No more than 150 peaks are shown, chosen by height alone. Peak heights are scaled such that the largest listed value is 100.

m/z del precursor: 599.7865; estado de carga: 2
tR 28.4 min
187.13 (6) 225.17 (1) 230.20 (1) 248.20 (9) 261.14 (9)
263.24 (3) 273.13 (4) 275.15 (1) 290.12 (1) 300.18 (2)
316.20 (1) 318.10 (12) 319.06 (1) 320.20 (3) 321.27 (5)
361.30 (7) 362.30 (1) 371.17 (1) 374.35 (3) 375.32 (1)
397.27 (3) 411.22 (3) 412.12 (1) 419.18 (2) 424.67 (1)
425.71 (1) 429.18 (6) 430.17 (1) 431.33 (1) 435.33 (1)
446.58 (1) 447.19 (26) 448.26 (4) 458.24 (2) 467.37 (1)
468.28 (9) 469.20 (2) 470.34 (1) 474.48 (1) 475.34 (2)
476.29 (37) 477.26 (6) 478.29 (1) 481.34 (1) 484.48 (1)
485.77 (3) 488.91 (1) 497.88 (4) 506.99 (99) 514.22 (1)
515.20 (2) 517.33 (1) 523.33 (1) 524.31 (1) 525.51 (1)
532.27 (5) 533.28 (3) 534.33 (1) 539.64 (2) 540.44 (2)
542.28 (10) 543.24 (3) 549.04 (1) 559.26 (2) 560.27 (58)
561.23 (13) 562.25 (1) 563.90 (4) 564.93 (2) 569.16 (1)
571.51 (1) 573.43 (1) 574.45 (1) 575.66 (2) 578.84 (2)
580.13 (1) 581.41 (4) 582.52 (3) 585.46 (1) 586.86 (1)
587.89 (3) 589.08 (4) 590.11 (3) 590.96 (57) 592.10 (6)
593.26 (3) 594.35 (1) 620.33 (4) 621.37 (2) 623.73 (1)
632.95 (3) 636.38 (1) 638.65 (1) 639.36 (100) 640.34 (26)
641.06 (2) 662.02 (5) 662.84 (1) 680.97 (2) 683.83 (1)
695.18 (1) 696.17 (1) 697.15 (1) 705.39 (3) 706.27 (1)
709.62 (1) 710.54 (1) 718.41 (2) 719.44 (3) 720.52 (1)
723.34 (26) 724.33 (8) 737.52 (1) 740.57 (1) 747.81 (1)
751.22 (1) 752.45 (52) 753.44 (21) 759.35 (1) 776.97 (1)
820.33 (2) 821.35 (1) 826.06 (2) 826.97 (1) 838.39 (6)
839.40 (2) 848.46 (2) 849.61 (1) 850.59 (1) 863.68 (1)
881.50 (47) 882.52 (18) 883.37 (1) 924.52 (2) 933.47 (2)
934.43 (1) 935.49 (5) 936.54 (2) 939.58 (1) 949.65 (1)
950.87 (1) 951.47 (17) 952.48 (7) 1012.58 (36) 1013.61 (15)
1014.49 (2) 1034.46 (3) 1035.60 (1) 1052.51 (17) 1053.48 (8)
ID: GEMEIYDLTK
How sure: 99%
Mods: none
Calculated monoisotopic mass: 1197.5587 Da
Share of listed intensity explained: 79%
Backbone bonds with an ion: 8 of 9
Source protein: Isoleucine--tRNA ligase (ileS, A0AAC9W1N0)
Order not shown by the fragments: G1-E2
Explained peaks: b2 at 187.13, y2 at 248.20, b3 at 318.10, y5²⁺ at 320.20, y3 at 361.30, y3 iso1 at 362.30, a4 at 419.18, b4-H2O at 429.18, b4-H2O iso1 at 430.17, b4 at 447.19, b4 iso1 at 448.26, y4 at 476.29, y4 iso1 at 477.26, y8²⁺ at 506.99, a5 at 532.27, b5-H2O at 542.28, b5-H2O iso1 at 543.24, b5 at 560.27, b5 iso1 at 561.23, parent-H2O²⁺ at 590.96, y5 at 639.36, y5 iso1 at 640.34, b6-H2O at 705.39, b6-H2O iso1 at 706.27, b6 at 723.34, b6 iso1 at 724.33, y6 at 752.45, y6 iso1 at 753.44, b7 at 838.39, b7 iso1 at 839.40, y7 at 881.50, y7 iso1 at 882.52, b8 at 951.47, b8 iso1 at 952.48, y8 at 1012.58, y8 iso1 at 1013.61, b9-H2O at 1034.46, b9-H2O iso1 at 1035.60, b9 at 1052.51, b9 iso1 at 1053.48

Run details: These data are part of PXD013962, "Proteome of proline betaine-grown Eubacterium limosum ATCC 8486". Sample organism: Eubacterium limosum. Digestion of the proteins employed trypsin. The mass spectrometer used for acquisition was Orbitrap Fusion. Fragment masses are of low resolution, good to about 0.5 m/z.